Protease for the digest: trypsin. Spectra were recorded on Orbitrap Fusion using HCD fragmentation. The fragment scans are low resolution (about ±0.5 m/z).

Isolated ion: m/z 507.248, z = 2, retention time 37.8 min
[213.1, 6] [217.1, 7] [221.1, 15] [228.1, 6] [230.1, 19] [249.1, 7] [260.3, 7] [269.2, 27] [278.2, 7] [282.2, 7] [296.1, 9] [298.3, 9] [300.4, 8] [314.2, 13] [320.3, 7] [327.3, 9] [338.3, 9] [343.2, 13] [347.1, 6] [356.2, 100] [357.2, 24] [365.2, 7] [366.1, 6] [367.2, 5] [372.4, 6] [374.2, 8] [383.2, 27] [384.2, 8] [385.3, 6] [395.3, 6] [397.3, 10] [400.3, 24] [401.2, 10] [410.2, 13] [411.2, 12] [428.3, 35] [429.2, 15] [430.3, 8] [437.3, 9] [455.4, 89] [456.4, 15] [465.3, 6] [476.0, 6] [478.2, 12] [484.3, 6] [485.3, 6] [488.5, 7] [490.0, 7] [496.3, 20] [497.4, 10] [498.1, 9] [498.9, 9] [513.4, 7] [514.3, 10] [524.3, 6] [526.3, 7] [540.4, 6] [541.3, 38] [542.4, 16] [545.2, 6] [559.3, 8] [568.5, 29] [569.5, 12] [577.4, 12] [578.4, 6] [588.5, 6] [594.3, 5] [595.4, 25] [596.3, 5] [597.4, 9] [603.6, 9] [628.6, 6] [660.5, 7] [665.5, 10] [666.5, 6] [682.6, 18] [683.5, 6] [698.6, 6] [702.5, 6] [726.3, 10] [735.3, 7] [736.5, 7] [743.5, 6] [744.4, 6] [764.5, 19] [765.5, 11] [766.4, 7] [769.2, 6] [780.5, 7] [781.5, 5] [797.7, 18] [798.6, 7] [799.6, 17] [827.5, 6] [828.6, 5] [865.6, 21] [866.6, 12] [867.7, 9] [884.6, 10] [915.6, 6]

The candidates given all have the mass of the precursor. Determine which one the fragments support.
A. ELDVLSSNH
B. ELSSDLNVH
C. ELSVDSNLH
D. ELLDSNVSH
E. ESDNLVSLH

E.

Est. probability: 99%
Fragment matches:
- b2, 217.1
- y2, 269.2
- b3-H2O, 314.2
- y3-H2O, 338.3
- y3, 356.2
- y3 iso1, 357.2
- b4-H2O, 428.3
- y4, 455.4
- y4 iso1, 456.4
- b5-H2O, 541.3
- b5-H2O iso1, 542.4
- b5, 559.3
- y5, 568.5
- y5 iso1, 569.5
- y6-NH3, 665.5
- y6-NH3 iso1, 666.5
- y6, 682.6
- y6 iso1, 683.5
- y7-NH3, 780.5
- y7, 797.7
- y7 iso1, 798.6
- y8, 884.6